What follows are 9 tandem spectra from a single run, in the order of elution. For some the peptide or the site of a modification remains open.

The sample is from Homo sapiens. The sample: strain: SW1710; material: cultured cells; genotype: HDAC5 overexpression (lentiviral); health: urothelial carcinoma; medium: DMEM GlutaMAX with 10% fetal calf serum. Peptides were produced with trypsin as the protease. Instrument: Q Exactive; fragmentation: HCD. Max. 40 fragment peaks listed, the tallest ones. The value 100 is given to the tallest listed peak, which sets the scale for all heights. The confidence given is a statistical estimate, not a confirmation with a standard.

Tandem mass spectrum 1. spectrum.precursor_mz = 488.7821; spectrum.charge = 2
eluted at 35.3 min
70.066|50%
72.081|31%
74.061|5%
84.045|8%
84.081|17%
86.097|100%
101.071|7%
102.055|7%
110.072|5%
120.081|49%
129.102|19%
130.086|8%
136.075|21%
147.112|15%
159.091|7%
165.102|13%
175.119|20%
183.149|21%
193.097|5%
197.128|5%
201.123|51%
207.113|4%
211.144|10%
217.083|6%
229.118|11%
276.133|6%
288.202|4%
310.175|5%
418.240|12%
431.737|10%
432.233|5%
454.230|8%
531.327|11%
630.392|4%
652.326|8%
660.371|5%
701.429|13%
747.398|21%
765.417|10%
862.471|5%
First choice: FQAALALSR
Probability: 0.65
Alternative assignments: other, probability 0.35
Annotated peaks: immonium L/I (86.097); immonium F (120.081); y1 (175.119); y7 (701.429); immonium Q-NH3 (84.045); immonium Q (101.071); b2 (276.133); y6 (630.392)
Further peaks fit a co-eluting peptide: DLSELGSVR, charge 2, m/z 488.26; its peaks: b2 (229.118); y4 (418.240); y5 (531.327); y6 (660.371); y7 (747.398)

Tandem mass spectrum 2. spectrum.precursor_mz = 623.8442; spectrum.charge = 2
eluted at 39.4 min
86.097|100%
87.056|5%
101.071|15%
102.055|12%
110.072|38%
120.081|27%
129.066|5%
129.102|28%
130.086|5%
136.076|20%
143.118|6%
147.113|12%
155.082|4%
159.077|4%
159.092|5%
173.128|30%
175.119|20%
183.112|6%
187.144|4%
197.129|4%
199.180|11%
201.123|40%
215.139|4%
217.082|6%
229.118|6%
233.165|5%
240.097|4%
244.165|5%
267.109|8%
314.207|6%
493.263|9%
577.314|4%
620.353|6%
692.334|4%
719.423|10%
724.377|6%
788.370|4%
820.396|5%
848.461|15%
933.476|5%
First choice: SLLIQC[+57.0215]QLSGK
Probability: 0.99
Annotated peaks: immonium L/I (86.097); b2 (201.123); a2 (173.128); y1-H2O (129.102); immonium Q (101.071); y1 (147.113); b2-H2O (183.112); b3 (314.207); y1-NH3 (130.086); y8 (933.476); y7 (820.396); y6 (692.334)

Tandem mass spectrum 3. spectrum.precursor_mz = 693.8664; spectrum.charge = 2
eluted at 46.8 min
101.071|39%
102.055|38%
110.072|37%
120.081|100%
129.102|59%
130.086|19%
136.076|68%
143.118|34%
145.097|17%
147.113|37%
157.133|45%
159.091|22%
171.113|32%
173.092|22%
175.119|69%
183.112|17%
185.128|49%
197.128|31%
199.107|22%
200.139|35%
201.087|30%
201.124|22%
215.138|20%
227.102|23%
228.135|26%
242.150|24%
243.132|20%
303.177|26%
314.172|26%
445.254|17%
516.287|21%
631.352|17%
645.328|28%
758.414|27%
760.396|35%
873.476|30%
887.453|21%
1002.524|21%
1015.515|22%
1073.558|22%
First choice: IAEAEIENLTGAR
Probability: 0.99
Annotated peaks: y1 (175.119); b2 (185.128); a2 (157.133); immonium E (102.055); y7 (760.396); y8 (873.476); y3 (303.177); b3 (314.172); y10 (1073.558); y9 (1002.524); y6 (631.352)

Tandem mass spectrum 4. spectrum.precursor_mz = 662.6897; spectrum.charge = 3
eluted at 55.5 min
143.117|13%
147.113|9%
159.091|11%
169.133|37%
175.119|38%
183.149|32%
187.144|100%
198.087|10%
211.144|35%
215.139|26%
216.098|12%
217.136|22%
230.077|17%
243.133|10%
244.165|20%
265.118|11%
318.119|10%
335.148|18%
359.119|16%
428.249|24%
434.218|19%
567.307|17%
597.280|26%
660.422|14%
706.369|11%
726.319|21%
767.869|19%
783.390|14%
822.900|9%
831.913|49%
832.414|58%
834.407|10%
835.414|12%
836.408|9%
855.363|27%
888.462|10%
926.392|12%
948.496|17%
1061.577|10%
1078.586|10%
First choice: LPLPGPYDSRDDFPLRK
Probability: 0.90
Annotated peaks: y14(2+) 13C (832.414); y14(2+) (831.913); b2 (211.144); a2 (183.149); y9(2+) (567.307); y13(2+) (783.390); y5 (660.422); b10-H2O (1078.586); y15(2+) (888.462); y1 (147.113); y14-H2O(2+) (822.900)

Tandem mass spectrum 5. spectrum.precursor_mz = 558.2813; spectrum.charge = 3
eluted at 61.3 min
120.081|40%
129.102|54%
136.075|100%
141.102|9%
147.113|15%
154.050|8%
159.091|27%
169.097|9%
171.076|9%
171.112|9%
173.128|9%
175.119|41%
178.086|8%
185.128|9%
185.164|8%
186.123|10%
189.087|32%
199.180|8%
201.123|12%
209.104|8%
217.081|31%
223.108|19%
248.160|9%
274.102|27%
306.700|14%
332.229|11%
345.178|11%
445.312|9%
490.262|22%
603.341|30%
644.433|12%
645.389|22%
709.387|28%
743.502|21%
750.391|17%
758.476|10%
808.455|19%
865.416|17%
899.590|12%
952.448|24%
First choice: AHFNLDESGVLSLDR
Probability: 0.90
Annotated peaks: y1 (175.119); immonium F (120.081); y5 (603.341); y4 (490.262); b2 (209.104)

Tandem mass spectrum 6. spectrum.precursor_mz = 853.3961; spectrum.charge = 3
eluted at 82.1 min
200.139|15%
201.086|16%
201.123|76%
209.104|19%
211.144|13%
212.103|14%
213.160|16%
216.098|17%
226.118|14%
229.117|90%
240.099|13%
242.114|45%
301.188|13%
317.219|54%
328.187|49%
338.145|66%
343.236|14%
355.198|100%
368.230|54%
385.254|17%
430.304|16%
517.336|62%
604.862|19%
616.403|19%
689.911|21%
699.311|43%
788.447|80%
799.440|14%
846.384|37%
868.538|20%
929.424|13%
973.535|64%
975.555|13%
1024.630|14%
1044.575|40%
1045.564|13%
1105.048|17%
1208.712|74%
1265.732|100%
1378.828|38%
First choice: ANEPTYFTVDC[+57.0215]SEAGQGDVSIGIK
Probability: 0.90
Annotated peaks: y8 (788.447); y10 (973.535); y5 (517.336); y3 (317.219); y11 (1044.575); y6 (616.403); y4 (430.304)

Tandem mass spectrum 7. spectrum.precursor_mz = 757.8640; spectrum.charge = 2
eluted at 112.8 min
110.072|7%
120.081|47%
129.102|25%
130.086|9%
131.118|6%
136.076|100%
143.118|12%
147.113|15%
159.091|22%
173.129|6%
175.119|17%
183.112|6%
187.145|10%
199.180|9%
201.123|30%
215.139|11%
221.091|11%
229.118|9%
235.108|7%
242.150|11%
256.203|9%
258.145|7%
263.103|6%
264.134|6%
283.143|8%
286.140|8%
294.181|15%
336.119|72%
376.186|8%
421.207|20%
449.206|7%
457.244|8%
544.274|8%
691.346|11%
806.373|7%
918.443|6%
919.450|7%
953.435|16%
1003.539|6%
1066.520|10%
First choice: YGDIIFDFSYFK
Probability: 0.99
Annotated peaks: immonium Y (136.076); b3 (336.119); immonium F (120.081); DI-CO internal (201.123); y1-H2O (129.102); a4 (421.207); y7 (953.435); y2 (294.181); y1 (147.113); y5 (691.346); b2 (221.091); y8 (1066.520); DI internal (229.118); y1-NH3 (130.086); y3 (457.244); IFD internal (376.186); GDI internal (286.140); y4 (544.274); y6 (806.373); FS internal (235.108); b4 (449.206); FD internal (263.103)

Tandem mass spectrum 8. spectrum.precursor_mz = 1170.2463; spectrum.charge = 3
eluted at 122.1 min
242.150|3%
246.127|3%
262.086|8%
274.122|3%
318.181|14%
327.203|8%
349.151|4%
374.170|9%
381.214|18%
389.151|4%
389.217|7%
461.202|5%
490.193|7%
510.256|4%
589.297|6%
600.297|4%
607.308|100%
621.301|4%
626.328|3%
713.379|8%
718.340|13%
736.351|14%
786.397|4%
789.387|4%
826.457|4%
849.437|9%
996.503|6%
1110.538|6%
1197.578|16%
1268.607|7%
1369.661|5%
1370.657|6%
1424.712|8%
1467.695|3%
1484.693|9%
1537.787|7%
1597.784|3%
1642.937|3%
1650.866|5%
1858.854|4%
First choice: GFLASYSVIDKQDLITC[+57.0215]LDTASNFLEPEFSK
Probability: 0.99
Annotated peaks: y5 (607.308); y3 (381.214); y10 (1197.578); y6 (736.351); b3 (318.181); y6-H2O (718.340); y7 (849.437); y13 (1484.693); PEF internal (374.170); b13 (1424.712); TC[+57.0215] internal (262.086); b14 (1537.787); b4 (389.217); y11 (1268.607); TC[+57.0215]LD internal (490.193); y5-H2O (589.297); y9 (1110.538); y8 (996.503); y12 13C (1370.657); b15 (1650.866); y12 (1369.661); PEFS internal (461.202); y16 (1858.854); SNF internal (349.151); b6-H2O (621.301); y4 (510.256); C[+57.0215]LD internal (389.151); y14 (1597.784); C[+57.0215]L-CO internal (246.127); C[+57.0215]L internal (274.122)

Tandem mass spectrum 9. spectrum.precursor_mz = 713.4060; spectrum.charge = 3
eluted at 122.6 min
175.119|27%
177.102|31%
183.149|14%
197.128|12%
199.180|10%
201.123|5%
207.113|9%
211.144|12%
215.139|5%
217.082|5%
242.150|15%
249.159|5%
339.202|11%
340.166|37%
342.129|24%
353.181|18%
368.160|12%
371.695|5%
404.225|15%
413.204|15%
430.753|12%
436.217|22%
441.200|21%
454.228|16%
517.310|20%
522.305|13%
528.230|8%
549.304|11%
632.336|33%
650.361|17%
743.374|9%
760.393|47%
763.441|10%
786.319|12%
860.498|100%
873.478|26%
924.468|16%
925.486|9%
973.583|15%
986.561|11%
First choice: [-17.0265]-QLQTLKDNLQLPLQFLSR
Probability: 0.99
Annotated peaks: y7 (860.498); y1 (175.119); b15-H2O(2+) (873.478); b4-H2O (436.217); b3 (353.181); y5 (650.361); b8 (924.468); b4 (454.228); y8 (973.583); LQ internal (242.150); LP-CO internal (183.149); y4 (522.305); y7(2+) (430.753); LP internal (211.144); a2 (197.128); b5-H2O (549.304); b6-H2O(2+) (339.202); y6 (763.441); b2-H2O (207.113); LS internal (201.123); TL internal (215.139)